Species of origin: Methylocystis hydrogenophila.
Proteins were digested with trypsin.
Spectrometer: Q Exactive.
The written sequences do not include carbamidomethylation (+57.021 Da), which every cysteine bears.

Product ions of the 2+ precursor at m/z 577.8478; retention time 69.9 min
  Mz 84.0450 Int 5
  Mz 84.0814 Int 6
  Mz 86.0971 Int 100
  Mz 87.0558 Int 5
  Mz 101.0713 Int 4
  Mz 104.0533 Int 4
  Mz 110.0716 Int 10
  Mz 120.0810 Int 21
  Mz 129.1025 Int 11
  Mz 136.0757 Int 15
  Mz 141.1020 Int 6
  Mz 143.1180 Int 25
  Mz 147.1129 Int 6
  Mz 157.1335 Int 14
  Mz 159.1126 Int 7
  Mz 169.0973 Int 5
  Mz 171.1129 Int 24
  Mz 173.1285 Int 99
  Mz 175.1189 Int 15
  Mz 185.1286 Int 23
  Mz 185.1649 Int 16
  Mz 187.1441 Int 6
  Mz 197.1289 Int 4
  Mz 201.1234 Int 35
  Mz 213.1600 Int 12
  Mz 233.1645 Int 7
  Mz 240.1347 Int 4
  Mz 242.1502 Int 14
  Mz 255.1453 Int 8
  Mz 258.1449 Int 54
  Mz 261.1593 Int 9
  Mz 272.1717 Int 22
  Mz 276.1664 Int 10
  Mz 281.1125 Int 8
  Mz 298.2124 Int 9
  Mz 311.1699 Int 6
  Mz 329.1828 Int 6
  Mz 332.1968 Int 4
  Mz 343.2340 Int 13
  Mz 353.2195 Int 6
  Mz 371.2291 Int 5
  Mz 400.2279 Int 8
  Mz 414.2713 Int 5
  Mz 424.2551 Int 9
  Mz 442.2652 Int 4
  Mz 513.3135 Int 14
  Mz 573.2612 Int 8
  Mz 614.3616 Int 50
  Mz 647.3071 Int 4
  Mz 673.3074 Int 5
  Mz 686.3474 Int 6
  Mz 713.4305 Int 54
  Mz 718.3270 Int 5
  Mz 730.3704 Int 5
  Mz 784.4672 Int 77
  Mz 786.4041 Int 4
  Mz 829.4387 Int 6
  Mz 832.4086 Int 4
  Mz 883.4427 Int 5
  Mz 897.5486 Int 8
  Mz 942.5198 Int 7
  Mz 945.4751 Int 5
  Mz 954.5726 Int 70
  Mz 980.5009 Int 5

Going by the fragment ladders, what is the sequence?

Neutral precursor mass: 1153.681 Da, from m/z 577.8478 at charge 2+.

y series, reading in from the C-terminus, initial value water plus a proton (19.018):
y1 175.1189: +156.1011 = R
y2 272.1717: +97.0528 = P
y3 400.2279: +128.0562 = Q
y4 513.3135: +113.0856 = L/I
y5 614.3616: +101.0481 = T
y6 713.4305: +99.0689 = V
y7 784.4672: +71.0367 = A
y8 897.5486: +113.0814 = L/I
y9 954.5726: +57.0240 = G
Final y -> MH+: 200.12 = a gap consistent with L/I + S, or T + V

Reading the b ions from the N-terminus, with a proton (1.007) as the start:
b2 201.1234: +200.1161 = a gap consistent with L/I + S, or T + V
b3 258.1449: +57.0215 = G
b4 371.2291: +113.0842 = L/I
b5 442.2652: +71.0361 = A

Reading, N- to C-terminus: [200.1161]GLAVTLQPR (unresolved stretches are given as masses). L is written for L/I.

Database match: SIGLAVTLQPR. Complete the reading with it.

SI weighs 200.116, for the gap of 200.1161.
The whole peptide comes to 1153.682 Da, against 1153.681 measured.

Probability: 99%
Ions assigned: 86.0971 -> immonium L/I, 173.1285 -> a2, 784.4672 -> y7, 954.5726 -> y9, 258.1449 -> b3, 713.4305 -> y6, 614.3616 -> y5, 201.1234 -> b2, 143.1180 -> internal IG-CO, 171.1129 -> internal IG, 185.1286 -> internal LA, 272.1717 -> y2, 175.1189 -> y1, 157.1335 -> internal LA-CO, 242.1502 -> internal LQ, 513.3135 -> y4, 343.2340 -> a4, 424.2551 -> b5-H2O, 400.2279 -> y3, 255.1453 -> y2-NH3, 897.5486 -> y8, 353.2195 -> b4-H2O, 371.2291 -> b4, 414.2713 -> a5, 84.0450 -> immonium Q-NH3, 101.0713 -> immonium Q, 240.1347 -> b3-H2O, 442.2652 -> b5